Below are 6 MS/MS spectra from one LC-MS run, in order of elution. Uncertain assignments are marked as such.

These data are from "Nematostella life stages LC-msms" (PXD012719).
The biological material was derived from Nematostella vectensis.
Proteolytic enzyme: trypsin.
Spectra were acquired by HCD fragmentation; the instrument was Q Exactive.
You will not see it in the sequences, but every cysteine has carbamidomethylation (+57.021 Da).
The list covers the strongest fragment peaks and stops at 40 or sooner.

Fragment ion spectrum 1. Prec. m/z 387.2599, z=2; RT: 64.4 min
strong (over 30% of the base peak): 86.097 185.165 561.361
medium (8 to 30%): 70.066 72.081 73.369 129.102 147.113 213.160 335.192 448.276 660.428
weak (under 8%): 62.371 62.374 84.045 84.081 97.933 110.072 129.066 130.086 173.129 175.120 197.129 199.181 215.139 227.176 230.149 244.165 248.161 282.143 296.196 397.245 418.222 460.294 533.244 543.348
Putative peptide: LVLLSTK - confident, 98%
Molecular formula: C36H68N8O10 | Explained intensity: 86% | Residues the ladder does not order: none
Fragment annotation: 147.113 [y1] | 248.161 [y2] | 335.192 [y3] | 448.276 [y4] | 561.361 [y5] | 660.428 [y6] | 213.160 [b2] | 129.102 [y1-H2O] | 130.086 [y1-NH3] | 230.149 [y2-H2O] | 543.348 [y5-H2O] | 185.165 [a2] | 199.181 [internal-LL-CO] | 227.176 [internal-LL] | 72.081 [Imm-V] | 84.081 [Imm-K-NH3] | 86.097 [Imm-L/I]

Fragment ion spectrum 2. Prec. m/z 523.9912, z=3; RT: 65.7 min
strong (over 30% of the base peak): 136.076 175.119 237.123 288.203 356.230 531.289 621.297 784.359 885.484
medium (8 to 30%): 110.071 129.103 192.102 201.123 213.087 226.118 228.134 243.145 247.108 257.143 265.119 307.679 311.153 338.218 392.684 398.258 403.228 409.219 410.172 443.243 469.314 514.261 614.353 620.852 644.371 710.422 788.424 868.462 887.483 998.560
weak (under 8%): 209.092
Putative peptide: not identified

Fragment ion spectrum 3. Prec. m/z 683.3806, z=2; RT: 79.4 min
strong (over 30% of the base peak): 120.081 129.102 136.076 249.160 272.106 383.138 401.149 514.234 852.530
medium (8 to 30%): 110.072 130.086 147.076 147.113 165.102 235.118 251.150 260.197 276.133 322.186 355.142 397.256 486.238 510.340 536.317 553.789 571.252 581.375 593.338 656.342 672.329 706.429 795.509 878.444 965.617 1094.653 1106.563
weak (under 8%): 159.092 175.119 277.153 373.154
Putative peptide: no confident match

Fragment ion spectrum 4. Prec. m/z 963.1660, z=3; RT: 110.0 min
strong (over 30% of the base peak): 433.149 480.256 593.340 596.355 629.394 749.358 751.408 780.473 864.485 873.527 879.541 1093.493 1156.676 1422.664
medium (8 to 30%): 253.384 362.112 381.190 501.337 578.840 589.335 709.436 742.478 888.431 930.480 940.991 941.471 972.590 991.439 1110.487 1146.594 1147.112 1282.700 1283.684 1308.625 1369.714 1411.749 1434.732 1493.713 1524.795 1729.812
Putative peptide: unknown

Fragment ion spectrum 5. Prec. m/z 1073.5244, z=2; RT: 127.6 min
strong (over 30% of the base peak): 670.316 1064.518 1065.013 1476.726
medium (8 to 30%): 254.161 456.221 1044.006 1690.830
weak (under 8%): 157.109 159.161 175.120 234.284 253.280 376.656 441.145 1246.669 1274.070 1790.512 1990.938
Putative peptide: not identified

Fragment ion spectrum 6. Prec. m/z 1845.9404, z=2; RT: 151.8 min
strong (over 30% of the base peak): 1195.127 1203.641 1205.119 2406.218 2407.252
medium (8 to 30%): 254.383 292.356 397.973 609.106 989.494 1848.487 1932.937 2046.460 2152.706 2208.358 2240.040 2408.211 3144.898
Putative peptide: none found